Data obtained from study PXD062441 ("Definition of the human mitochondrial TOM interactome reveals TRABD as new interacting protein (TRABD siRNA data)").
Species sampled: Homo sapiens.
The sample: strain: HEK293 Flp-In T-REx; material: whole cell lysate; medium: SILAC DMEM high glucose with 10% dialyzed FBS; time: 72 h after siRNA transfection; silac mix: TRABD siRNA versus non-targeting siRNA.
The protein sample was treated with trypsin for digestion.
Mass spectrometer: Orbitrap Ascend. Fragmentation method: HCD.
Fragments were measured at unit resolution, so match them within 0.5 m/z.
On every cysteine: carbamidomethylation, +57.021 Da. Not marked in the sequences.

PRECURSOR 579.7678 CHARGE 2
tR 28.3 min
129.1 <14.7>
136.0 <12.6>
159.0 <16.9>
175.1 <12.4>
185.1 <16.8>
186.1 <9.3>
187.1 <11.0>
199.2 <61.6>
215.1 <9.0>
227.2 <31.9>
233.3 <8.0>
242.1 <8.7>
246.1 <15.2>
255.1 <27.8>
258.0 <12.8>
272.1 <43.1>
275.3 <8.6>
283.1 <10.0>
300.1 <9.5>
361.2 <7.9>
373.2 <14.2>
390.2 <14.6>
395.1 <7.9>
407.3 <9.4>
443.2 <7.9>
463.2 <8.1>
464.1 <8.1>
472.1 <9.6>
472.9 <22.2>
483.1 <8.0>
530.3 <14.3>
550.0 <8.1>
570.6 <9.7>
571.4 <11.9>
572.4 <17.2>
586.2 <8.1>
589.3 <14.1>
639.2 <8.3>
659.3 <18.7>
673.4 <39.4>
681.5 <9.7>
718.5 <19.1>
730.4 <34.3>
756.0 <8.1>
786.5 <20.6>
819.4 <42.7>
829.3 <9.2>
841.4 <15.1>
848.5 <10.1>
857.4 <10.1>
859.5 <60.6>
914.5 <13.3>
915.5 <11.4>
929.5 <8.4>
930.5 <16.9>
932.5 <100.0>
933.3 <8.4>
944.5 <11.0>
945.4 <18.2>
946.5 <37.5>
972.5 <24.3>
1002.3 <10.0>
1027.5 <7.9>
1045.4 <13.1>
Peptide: WLEASEEER[Label:13C(6)15N(4)]
Assignment confidence: very high
Calculated monoisotopic mass: 1157.5228 Da
Error: -1.5 ppm
Intensity explained: 22%
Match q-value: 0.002
From protein: Ribosome biogenesis protein BOP1 (BOP1, Q14137)
Protein positions: 515-523
Precursor neutral mass: 1157.521 Da
Peak assignments:
129.1 <14.7> ?
136.0 <12.6> ?
159.0 <16.9> ?
175.1 <12.4> ?
185.1 <16.8> y1
186.1 <9.3> ?
187.1 <11.0> ?
199.2 <61.6> ?
215.1 <9.0> ?
227.2 <31.9> ?
233.3 <8.0> ?
242.1 <8.7> ?
246.1 <15.2> ?
255.1 <27.8> ?
258.0 <12.8> ?
272.1 <43.1> a2
275.3 <8.6> ?
283.1 <10.0> ?
300.1 <9.5> b2
361.2 <7.9> ?
373.2 <14.2> ?
390.2 <14.6> ?
395.1 <7.9> ?
407.3 <9.4> ?
443.2 <7.9> y3
463.2 <8.1> ?
464.1 <8.1> ?
472.1 <9.6> ?
472.9 <22.2> ?
483.1 <8.0> ?
530.3 <14.3> ?
550.0 <8.1> ?
570.6 <9.7> ?
571.4 <11.9> ?
572.4 <17.2> y4
586.2 <8.1> ?
589.3 <14.1> ?
639.2 <8.3> ?
659.3 <18.7> y5
673.4 <39.4> ?
681.5 <9.7> ?
718.5 <19.1> ?
730.4 <34.3> y6
756.0 <8.1> ?
786.5 <20.6> ?
819.4 <42.7> ?
829.3 <9.2> ?
841.4 <15.1> y7-H2O
848.5 <10.1> ?
857.4 <10.1> ?
859.5 <60.6> y7
914.5 <13.3> ?
915.5 <11.4> ?
929.5 <8.4> ?
930.5 <16.9> ?
932.5 <100.0> ?
933.3 <8.4> ?
944.5 <11.0> ?
945.4 <18.2> ?
946.5 <37.5> ?
972.5 <24.3> y8
1002.3 <10.0> ?
1027.5 <7.9> ?
1045.4 <13.1> ?